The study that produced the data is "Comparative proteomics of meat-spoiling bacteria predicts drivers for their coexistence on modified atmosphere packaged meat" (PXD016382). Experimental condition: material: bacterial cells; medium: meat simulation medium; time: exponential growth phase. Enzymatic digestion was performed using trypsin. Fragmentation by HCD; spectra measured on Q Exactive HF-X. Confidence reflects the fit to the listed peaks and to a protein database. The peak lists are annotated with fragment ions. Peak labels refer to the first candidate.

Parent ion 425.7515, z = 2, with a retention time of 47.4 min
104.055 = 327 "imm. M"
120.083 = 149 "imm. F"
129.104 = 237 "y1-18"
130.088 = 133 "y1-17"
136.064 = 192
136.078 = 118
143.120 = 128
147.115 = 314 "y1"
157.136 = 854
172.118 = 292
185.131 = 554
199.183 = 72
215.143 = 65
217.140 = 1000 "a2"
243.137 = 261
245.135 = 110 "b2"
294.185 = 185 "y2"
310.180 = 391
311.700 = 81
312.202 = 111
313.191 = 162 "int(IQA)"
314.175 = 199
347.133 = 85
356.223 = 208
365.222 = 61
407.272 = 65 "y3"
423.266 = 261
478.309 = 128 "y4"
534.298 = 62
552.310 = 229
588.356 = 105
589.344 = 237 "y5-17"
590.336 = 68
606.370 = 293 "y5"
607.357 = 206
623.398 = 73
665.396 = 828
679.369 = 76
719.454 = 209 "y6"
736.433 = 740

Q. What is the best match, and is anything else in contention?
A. MIQALFK
Reliability: 99%